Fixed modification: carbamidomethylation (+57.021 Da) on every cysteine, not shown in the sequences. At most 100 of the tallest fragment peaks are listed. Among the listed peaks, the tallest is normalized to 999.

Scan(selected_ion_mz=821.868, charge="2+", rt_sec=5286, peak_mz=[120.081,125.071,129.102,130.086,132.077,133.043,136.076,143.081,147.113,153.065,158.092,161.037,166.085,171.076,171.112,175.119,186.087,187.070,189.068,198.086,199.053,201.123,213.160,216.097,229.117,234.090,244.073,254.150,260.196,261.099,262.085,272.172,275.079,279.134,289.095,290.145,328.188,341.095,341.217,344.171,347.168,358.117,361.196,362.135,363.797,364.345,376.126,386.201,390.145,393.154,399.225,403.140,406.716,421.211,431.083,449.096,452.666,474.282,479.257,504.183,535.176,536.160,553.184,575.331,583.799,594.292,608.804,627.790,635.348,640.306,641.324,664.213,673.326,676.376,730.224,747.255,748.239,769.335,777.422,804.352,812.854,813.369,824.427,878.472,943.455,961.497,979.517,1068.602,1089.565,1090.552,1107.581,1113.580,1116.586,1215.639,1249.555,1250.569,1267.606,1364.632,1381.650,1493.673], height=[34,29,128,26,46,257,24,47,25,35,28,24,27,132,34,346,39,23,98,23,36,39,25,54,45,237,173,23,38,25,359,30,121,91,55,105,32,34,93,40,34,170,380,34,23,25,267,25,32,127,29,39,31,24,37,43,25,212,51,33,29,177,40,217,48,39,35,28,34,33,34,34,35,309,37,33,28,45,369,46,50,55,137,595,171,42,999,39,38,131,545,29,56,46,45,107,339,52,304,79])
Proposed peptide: CTNCQTTTTTLWR - very strong
PTMs: only the fixed ones
Elemental formula: C66H107N21O24S2
Monoisotopic mass: 1641.7239 Da
Organism: Homo sapiens
Measured neutral mass: 1641.721 Da
Fragment ions: {"175.119": "y1", "361.196": "y2", "474.282": "y3", "575.331": "y4", "676.376": "y5", "777.422": "y6", "878.472": "y7", "979.517": "y8", "1107.581": "y9", "1267.606": "y10", "1381.650": "y11", "262.085": "b2", "376.126": "b3", "536.160": "b4", "664.213": "b5", "158.092": "y1-NH3", "344.171": "y2-NH3", "1089.565": "y9-H2O", "1090.552": "y9-NH3", "1250.569": "y10-NH3", "1364.632": "y11-NH3", "244.073": "b2-H2O", "358.117": "b3-H2O", "747.255": "b6-H2O", "748.239": "b6-NH3", "133.043": "a1", "234.090": "a2", "812.854": "prec-H2O²⁺", "198.086": "internal TN-H2O", "216.097": "internal TN", "261.099": "internal CQ-CO", "275.079": "internal NC", "289.095": "internal CQ", "390.145": "internal CQT", "403.140": "internal NCQ", "504.183": "internal TNCQ"}

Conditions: The sample is from Homo sapiens. Precursors were fragmented using HCD.